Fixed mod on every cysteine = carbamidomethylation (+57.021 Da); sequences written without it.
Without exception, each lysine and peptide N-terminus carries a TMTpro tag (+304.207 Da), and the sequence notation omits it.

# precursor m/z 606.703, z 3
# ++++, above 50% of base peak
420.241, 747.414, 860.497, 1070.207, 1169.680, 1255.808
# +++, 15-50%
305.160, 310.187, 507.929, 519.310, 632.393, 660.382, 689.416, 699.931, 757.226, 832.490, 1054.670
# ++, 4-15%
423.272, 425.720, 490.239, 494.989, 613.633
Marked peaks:
- y5, 660.38
- y6, 747.41
- y7, 860.50
- y12++, 699.93
- b1, 420.24
- b2, 519.31
- b3, 632.39
- b4, 689.42
- y2-NH3, 305.16
- y10-NH3, 1169.68
Potential peptides:
- DVIGLRISPLQFR (0.99)
Modifications: only the fixed ones
Molecular formula: C77[13C]7H141N21[15N]2O21
Bond coverage: 7 of 12
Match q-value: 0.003
Protein match: Coatomer subunit alpha (COPA, P53621)
Position in protein: 1212-1224
Neutral mass: 1817.087 Da

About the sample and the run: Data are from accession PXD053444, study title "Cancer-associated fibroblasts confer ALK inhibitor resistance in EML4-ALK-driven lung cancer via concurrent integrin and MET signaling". organism=Homo sapiens. The study asks how cancer-associated fibroblasts make EML4-ALK-driven non-small cell lung cancer cells resistant to ALK kinase inhibitors. Cell-type-specific labelling with amino acid precursors (CTAP) was combined with TMTpro 16-plex expression proteomics to compare cancer cells in monoculture and in coculture with fibroblasts, treated with vehicle (DMSO) or an ALK inhibitor, with 4 replicates each. All runs here are high-pH fractions of one multiplexed pool. Recorded for this sample: run type: fraction series; extract: whole proteome (no phospho-enrichment); tmt channels: vehicle (DMSO) or ALK inhibitor (AL1), monoculture or coculture with fibroblasts, 4 replicates each; fraction: 02. The sample was digested using trypsin. Run on Q Exactive.